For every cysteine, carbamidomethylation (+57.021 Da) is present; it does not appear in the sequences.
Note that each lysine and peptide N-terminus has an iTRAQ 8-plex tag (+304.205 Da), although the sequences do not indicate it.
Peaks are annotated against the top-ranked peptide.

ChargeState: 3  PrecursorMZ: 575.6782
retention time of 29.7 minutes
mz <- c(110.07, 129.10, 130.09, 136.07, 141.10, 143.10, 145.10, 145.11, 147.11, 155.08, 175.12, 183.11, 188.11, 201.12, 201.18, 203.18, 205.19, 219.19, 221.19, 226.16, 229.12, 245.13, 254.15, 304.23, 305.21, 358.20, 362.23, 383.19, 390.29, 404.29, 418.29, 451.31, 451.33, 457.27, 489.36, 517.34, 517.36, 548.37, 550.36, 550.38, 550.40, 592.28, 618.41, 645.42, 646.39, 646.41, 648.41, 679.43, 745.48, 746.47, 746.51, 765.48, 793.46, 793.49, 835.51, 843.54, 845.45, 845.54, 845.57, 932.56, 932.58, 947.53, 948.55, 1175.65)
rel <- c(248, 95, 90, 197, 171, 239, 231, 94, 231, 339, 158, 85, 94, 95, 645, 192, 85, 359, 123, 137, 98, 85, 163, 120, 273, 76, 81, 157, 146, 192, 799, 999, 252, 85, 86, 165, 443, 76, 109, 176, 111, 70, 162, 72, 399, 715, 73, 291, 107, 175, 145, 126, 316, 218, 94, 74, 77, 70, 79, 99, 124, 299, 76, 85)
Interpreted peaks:
451.31 y(1) +K
550.38 y(2) +V
679.43 y(3) +E
835.51 y(5) +GV
932.58 y(6) +P
418.29 b(1) +L
517.36 b(2) +V
646.41 b(3) +E
793.49 b(4) +F
947.53 b(6) +PG
1175.65 b(8) +VE
390.29 a(1)
489.36 a(2)
618.41 a(3)
765.48 a(4)
254.15 int PGV
383.19 int PGVE
305.21 cleaved tag
Leading candidate: LVEFPGVEVK
Assignment confidence: near certain
Formula: C67[13C]14H133N17[15N]2O21 | Explained intensity: 43% | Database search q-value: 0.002 | From protein: Enoyl-[acyl-carrier-protein] reductase, mitochondrial (Ahy_A08g039246, A0A445BVQ2) | Protein's organism: Arachis hypogaea | Observed mass: 1724.013 Da

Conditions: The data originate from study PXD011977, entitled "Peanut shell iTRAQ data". Biological source: Arachis hypogaea. The enzyme used for digestion was trypsin. Analysis was carried out on TripleTOF 5600.